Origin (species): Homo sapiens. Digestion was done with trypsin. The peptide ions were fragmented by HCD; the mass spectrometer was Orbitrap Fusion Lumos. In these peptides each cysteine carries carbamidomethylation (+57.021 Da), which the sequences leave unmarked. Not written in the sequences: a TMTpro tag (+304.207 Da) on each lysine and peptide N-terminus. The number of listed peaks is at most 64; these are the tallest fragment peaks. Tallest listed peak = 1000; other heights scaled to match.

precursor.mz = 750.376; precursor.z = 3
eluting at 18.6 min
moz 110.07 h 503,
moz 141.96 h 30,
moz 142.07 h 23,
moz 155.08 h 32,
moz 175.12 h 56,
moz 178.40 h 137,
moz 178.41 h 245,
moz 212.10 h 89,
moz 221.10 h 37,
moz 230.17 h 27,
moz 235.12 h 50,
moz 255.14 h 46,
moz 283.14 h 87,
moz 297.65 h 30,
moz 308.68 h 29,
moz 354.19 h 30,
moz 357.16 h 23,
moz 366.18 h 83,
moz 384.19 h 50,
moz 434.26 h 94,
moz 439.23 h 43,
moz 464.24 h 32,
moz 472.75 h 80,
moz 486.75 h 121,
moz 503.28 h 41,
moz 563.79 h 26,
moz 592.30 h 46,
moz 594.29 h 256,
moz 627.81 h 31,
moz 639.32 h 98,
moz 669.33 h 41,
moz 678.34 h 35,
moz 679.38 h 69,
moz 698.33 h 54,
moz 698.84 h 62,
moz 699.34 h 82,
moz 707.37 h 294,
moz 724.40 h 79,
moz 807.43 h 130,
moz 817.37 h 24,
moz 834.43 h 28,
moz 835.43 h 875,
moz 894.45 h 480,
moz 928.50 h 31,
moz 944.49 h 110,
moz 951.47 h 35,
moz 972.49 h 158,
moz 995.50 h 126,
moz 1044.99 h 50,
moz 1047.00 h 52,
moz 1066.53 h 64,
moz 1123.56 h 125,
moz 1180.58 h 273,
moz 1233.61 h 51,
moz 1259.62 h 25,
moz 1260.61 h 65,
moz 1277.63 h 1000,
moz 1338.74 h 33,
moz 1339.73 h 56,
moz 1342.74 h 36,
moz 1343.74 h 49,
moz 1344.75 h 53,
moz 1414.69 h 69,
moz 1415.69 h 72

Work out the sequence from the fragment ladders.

The neutral mass of the precursor (m/z 750.376, 3+) is 2248.106 Da.

y ladder as read from the C-terminus, with water plus a proton (19.018) as the base:
y1 175.12: +156.10 = R
y3 439.23: +264.11 = a gap that could be T + Y
y5 698.33: +259.10 = a gap that could be C(+57.02) + V, or M + Q
y7 894.45: +196.12 = a gap that could be P + V
y8 995.50: +101.05 = T
y9 1066.53: +71.03 = A
y10 1123.56: +57.03 = G
y11 1180.58: +57.02 = G
y12 1277.63: +97.05 = P
y13 1414.69: +137.06 = H
Taking the last y ion from MH+ leaves 834.42 = a gap that this step does not resolve

Here is the b series, read from the N-terminus and starting from a proton (1.007):
b1 434.26: +433.25 = E with the terminal +304.21
b2 594.29: +160.03 = C(+57.02)
b3 707.37: +113.08 = L/I
b4 835.43: +128.06 = Q
b5 972.49: +137.06 = H

From these steps alone: ECLQHPGGAT<gap 196.12><gap 259.10><gap 264.11>R. L is written for L/I.

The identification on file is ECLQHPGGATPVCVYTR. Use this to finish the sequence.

196.12 Da is PV, whose residues add up to 196.121.
259.10 Da is C(+57.02)V, whose residues add up to 259.099.
264.11 Da is YT, whose residues add up to 264.111.
The peptide's calculated mass is 2248.105 Da.

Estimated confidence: 0.99
Assigned peaks: Imm-H = 110.07, int PG = 155.08, y1+ = 175.12, int PGG = 212.10, int HP = 235.12, int PGGA = 283.14, int PVC = 357.16, int PGGAT = 384.19, b1+ = 434.26, y3+ = 439.23, b5++ = 486.75, b7++ = 563.79, b8++ = 592.30, b2+ = 594.29, b9++ = 627.81, y12++ = 639.32, b10-H2O++ = 669.33, b10++ = 678.34, a3+ = 679.38, y5+ = 698.33, y13-H2O++ = 698.84, y13-H2O++ 13C = 699.34, b3+ = 707.37, a4+ = 807.43, b4+ = 835.43, y7+ = 894.45, a5+ = 944.49, b5+ = 972.49, y8+ = 995.50, y9+ = 1066.53, y10+ = 1123.56, y11+ = 1180.58, y12-H2O+ = 1259.62, y12-NH3+ = 1260.61, y12+ = 1277.63, y13+ = 1414.69, y13+ 13C = 1415.69